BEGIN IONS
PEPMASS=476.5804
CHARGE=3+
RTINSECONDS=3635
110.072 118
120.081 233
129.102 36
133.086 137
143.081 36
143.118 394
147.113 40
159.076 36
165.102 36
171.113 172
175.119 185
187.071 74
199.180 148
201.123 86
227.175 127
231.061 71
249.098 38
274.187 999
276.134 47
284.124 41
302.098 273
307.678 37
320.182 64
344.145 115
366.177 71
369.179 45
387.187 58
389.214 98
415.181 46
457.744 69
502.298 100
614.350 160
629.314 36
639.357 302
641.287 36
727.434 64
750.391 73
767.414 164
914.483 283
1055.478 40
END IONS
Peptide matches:
1. VADDIFQHIDVR [0.99]
PTMs: none; Chemical formula: C63H98N18O20; Theoretical neutral mass: 1426.7205 Da; Mass error: -0.8 ppm; Matched intensity: 78%; Backbone bonds with an ion: 8 of 11; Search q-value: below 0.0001; Stretches of unproven order: V1-A2, D3-I5
What each peak is: imm H (110.07), imm F (120.08), a2 (143.12), internal AD-CO (159.08), b2 (171.11), y1 (175.12), internal AD (187.07), internal DD (231.06), y2 (274.19), internal FQ (276.13), internal ADD (302.10), y5++ (320.18), internal DDI (344.15), internal HID (366.18), y3 (389.21), internal ADDI (415.18), y7++ (457.74), y4 (502.30), y10++ (629.31), y5 (639.36), y6-NH3 (750.39), y6 (767.41), y7 (914.48)

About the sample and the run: Species of origin: Drosophila melanogaster. Peptides were generated by digestion with trypsin. Acquired on Q Exactive with HCD.